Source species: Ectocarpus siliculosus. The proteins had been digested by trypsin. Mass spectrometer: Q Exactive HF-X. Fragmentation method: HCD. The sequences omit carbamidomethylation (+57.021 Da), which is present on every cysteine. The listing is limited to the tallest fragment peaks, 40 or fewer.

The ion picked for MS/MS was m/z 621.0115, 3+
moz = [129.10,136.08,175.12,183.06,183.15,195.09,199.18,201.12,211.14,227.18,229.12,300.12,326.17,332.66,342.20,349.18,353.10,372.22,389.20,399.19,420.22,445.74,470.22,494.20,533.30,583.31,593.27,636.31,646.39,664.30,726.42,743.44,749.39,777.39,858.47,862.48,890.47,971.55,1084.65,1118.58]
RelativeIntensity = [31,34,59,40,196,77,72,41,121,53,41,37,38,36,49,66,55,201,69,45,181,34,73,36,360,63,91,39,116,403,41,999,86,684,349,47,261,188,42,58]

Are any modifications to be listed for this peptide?
No modifications to list.

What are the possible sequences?
1. GHPSDVALILDPIIASSR (confidence 0.99)

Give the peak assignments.
y1 175.12, internal PI-CO 183.15, b2 195.09, internal LI-CO 199.18, internal LD-CO 201.12, internal PI 211.14, internal LI 227.18, internal LD 229.12, internal PSD 300.12, internal LDP 326.17, b7^2+ 332.66, internal ILD 342.20, y3 349.18, y7^2+ 372.22, b8^2+ 389.20, internal PSDV 399.19, y4 420.22, b9^2+ 445.74, internal PSDVA 470.22, b5 494.20, y5 533.30, internal PSDVAL 583.31, b6 593.27, a7 636.31, y6 646.39, b7 664.30, y7-NH3 726.42, y7 743.44, a8 749.39, b8 777.39, y8 858.47, b9 890.47, y9 971.55, y10 1084.65, b11 1118.58

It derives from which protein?
uracil phosphoribosyltransferase (Esi_0223_0029, D7FRY1), residues 126 to 143.

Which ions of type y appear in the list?
y1, y3, y4, y5, y6, y7, y8, y9 and y10.

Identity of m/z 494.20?
m/z 494.20 = b5; the first 5 residues (GHPSD), charge 1+.

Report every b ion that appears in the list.
b2, b5, b6, b7, b8, b9 and b11.